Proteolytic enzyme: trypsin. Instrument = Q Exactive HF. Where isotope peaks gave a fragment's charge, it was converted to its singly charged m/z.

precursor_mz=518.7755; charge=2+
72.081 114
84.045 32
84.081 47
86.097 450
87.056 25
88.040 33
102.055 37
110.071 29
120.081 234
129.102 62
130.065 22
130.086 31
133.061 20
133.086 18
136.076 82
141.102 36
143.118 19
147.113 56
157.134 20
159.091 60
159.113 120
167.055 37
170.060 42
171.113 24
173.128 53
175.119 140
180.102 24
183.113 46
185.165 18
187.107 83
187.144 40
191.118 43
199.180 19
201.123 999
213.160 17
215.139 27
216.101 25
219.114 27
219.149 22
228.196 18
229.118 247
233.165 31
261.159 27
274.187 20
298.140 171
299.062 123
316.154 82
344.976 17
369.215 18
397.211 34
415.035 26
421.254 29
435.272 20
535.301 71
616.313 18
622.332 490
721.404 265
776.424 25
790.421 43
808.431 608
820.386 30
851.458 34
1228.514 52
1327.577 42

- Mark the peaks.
  201.123: a2, 808.431: y7, 622.332: y5, 86.097: immonium L/I, 721.404: y6, 229.118: b2, 120.081: immonium F, 298.140: b3-H2O, 175.119: y1, 159.113: internal SV-CO, 72.081: immonium V, 187.107: internal SV, 316.154: b3, 535.301: y4, 790.421: y7-H2O, 397.211: b4-H2O, 88.040: a1, 421.254: y3, 87.056: immonium N, 274.187: y2

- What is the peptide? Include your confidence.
  DLSVSNFVR
Conf.: secure, 99%

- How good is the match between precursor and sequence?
  The calculated value is m/z 518.7747, and the resulting error is +1.5 ppm.

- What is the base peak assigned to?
  The peak at m/z 201.123 is a2: the first 2 residues (DL), charge 1+, minus CO.

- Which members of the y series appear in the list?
  y1, y2, y3, y4, y5, y6 and y7.